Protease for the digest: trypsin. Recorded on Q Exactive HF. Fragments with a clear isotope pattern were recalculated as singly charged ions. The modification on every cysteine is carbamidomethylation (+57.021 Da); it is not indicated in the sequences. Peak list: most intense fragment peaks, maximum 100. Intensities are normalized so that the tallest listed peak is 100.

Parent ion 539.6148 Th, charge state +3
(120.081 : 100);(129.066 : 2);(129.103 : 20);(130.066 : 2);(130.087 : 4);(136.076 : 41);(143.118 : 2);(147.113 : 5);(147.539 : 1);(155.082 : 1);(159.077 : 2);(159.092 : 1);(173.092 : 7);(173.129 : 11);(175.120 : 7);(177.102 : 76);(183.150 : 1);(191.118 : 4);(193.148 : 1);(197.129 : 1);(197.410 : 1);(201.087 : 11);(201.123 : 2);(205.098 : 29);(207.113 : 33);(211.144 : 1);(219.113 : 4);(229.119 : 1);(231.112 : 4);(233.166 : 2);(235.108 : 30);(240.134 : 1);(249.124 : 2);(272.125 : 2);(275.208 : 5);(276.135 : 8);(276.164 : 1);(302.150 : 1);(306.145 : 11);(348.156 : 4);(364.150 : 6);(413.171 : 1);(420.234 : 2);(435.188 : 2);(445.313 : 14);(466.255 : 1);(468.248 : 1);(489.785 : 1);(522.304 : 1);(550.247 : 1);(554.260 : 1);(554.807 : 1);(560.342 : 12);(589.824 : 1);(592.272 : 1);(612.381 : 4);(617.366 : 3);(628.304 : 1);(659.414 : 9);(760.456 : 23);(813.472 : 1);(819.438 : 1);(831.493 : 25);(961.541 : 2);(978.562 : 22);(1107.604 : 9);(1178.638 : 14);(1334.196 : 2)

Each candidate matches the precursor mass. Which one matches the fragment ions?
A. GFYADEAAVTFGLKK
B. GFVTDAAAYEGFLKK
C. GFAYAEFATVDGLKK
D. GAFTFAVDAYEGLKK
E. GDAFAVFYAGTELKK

C (GFAYAEFATVDGLKK).

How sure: near certain, 99%
Peak annotations: immonium F 120.081, y1-H2O 129.103, y1-NH3 130.087, immonium Y 136.076, y1 147.113, int(AT-H2O) 155.082, int(AT) 173.092, int(TV-CO) 173.129, a2 177.102, int(FA-CO) 191.118, int(AE) 201.087, int(TV) 201.123, b2 205.098, int(AY-CO) 207.113, int(FA) 219.113, int(AY) 235.108, int(VDG) 272.125, y2 275.208, b3 276.135, int(AYA) 306.145, int(AEF) 348.156, int(YAE) 364.150, int(AYAE) 435.188, y4 445.313, y9^2 489.785, y5 560.342, y11^2 589.824, y6 659.414, y7 760.456, y8 831.493, y9-NH3 961.541, y9 978.562, y10 1107.604, y11 1178.638